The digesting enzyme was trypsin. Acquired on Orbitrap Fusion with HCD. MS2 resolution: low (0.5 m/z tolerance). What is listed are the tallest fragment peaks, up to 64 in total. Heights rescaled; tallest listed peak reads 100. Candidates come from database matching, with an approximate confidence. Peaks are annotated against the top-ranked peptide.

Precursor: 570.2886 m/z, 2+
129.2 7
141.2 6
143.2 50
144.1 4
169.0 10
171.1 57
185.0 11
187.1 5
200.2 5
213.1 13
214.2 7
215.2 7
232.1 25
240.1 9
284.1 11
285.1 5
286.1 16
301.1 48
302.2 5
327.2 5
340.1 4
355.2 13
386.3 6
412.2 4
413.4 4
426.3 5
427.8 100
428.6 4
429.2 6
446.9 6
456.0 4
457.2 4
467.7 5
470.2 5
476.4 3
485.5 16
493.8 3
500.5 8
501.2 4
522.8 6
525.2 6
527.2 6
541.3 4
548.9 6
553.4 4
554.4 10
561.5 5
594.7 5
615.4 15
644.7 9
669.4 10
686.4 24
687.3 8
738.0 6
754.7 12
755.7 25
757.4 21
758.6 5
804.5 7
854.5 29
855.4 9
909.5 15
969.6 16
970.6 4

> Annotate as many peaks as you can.
- 129.2: y1-H2O
- 143.2: a2
- 171.1: b2
- 187.1: y2-NH3
- 284.1: y3-NH3
- 286.1: b3
- 301.1: y3
- 355.2: a4
- 412.2: y4-NH3
- 426.3: a5
- 427.8: y9^2+
- 429.2: y4
- 485.5: y10^2+
- 500.5: y5
- 525.2: b6
- 561.5: parent-H2O^2+
- 615.4: y6
- 669.4: y7-NH3
- 686.4: y7
- 687.3: y7 iso1
- 757.4: y8
- 758.6: y8 iso1
- 854.5: y9
- 855.4: y9 iso1
- 969.6: y10
- 970.6: y10 iso1

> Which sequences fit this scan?
1. AVDPAADAQPGK, 0.99

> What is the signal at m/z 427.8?
m/z 427.8 = y9^2+; the last 9 residues (PAADAQPGK), charge 2+.

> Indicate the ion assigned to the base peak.
The annotation at m/z 427.8 is y9^2+, which stands for the last 9 residues (PAADAQPGK), charge 2+.